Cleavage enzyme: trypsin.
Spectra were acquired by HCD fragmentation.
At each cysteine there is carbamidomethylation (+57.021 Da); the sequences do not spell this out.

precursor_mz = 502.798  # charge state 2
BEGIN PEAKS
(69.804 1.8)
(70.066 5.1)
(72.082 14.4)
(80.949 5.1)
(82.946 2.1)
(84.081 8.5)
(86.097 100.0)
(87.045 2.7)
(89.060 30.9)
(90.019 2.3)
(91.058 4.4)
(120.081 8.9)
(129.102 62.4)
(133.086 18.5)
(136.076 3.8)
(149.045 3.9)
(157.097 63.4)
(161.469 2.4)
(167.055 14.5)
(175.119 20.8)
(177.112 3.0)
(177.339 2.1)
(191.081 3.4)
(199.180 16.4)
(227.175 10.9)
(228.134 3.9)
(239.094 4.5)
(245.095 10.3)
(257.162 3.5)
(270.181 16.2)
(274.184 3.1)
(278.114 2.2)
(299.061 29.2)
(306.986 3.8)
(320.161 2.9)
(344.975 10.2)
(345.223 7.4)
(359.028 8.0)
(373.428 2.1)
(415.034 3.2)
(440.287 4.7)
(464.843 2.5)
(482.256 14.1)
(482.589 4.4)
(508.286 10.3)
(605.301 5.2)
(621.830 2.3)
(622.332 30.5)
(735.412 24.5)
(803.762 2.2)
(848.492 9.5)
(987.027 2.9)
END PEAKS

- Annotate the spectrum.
  175.12 [y1] | 274.18 [y2] | 345.22 [y3] | 508.29 [y4] | 622.33 [y5] | 735.41 [y6] | 848.49 [y7] | 157.10 [b1] | 270.18 [b2] | 257.16 [y2-NH3] | 605.30 [y5-NH3] | 129.10 [a1] | 199.18 [internal-LL-CO] | 227.18 [internal-LL] | 228.13 [internal-LN] | 278.11 [internal-NY] | 72.08 [immonium V] | 86.10 [immonium L/I] | 136.08 [immonium Y]

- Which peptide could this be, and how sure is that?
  {"(carb)-LLLNYAVR": "high"}

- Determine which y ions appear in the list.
  y1, y2, y3, y4, y5, y6 and y7.